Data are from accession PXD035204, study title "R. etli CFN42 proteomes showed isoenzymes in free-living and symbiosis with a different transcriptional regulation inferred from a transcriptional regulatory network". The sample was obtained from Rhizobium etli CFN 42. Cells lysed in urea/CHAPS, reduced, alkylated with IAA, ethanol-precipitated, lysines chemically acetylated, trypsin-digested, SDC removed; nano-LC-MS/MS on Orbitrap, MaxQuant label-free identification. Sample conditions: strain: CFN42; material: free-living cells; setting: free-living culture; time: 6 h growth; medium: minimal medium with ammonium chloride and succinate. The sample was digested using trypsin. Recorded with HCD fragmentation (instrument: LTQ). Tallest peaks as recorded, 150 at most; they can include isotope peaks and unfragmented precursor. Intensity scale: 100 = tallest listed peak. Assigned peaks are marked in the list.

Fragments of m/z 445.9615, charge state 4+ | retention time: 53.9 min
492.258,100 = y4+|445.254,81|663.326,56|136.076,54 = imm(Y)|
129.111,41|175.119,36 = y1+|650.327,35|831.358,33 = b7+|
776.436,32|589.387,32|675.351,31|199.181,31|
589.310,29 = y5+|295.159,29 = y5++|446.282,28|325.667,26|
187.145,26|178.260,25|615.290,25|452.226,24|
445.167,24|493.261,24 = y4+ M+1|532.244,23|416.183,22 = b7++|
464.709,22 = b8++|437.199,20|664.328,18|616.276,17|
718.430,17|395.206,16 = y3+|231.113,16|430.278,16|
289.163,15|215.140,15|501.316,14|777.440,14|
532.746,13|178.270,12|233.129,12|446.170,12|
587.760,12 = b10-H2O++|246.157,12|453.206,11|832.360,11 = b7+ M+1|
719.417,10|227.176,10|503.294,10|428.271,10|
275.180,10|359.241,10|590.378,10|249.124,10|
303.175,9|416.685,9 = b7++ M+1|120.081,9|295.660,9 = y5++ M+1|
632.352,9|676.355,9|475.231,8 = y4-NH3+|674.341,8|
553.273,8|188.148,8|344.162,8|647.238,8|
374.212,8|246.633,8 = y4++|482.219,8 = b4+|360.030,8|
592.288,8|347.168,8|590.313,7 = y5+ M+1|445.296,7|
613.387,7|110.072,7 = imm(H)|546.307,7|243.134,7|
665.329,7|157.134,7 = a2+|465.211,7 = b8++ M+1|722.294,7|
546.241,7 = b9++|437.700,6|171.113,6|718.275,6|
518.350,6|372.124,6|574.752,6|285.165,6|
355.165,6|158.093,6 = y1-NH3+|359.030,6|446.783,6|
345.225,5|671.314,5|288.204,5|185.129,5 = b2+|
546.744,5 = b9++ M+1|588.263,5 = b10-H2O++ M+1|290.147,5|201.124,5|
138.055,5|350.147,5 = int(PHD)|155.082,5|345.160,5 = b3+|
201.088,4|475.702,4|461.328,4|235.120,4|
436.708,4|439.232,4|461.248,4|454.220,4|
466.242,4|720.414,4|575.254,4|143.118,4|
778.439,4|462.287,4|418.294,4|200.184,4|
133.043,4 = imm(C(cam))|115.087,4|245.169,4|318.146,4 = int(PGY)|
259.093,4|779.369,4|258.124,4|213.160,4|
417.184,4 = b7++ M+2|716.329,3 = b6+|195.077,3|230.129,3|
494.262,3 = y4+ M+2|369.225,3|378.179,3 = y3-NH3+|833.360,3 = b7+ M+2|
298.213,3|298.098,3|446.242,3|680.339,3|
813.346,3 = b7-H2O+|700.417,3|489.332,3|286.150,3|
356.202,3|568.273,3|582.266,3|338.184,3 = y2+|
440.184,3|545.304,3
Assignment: LAC(cam)HPHDPYTPPGYR
Reliability: 99%
PTMs: carbamidomethylation on C3
Elemental formula: C80H113N23O22S
Monoisotopic mass: 1779.8151 Da
Mass error: +1.0 ppm
Explained intensity: 30%
Bonds covered: 12 of 14
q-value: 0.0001
From protein: mannonate dehydratase (uxuAch, Q2K8J4)